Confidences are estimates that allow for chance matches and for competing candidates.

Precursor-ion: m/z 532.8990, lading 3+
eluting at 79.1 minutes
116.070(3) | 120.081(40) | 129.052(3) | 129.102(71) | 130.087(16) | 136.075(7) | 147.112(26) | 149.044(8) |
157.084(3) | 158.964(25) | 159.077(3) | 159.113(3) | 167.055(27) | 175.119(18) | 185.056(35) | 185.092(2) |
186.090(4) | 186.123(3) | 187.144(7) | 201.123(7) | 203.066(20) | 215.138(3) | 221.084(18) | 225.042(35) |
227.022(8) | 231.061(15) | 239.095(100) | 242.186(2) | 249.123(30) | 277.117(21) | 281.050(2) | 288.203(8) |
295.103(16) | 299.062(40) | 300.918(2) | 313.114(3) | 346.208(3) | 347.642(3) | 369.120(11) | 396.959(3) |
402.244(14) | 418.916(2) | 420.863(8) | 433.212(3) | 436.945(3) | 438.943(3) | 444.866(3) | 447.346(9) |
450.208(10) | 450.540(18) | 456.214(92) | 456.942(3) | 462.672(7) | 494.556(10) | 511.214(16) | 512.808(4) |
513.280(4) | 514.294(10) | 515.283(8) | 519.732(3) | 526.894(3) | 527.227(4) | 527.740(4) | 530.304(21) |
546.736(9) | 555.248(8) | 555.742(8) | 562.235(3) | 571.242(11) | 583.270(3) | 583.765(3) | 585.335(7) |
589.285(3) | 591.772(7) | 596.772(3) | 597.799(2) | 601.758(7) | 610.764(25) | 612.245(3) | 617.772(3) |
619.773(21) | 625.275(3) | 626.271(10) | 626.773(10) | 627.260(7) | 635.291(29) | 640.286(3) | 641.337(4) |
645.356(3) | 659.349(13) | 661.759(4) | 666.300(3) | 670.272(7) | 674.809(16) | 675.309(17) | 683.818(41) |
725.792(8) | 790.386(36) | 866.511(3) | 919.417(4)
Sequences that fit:
  DDPSQSANVLGEAQK + a calcium ion in place of two protons (+37.947 Da) (site open) (long shot)
Annotated peaks: y1-H2O = 129.102, y1-NH3 = 130.087, y1 = 147.112, a2 = 203.066, b2 = 231.061, y3 = 346.208, y13 3+ = 456.214, y14 3+ = 494.556, parent-H2O 3+ = 526.894, parent-NH3 3+ = 527.227, y10 2+ = 527.740, y11 2+ = 591.772, y12-NH3 2+ = 626.773, y12 2+ = 635.291, y13-H2O 2+ = 674.809, y13-NH3 2+ = 675.309, y13 2+ = 683.818

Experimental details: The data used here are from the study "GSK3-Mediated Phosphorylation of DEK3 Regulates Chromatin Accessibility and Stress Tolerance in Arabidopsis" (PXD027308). Species of origin: Arabidopsis thaliana. Conditions of this sample: material: seedling nuclei; time: 10 days old; genotype: DEK3 T313A-GFP (phospho-null); treatment: GFP immunoprecipitation; extract: anti-GFP pull-down of cross-linked nuclear extract. The protease used was trypsin. Fragmentation was carried out by HCD, with Q Exactive as the instrument.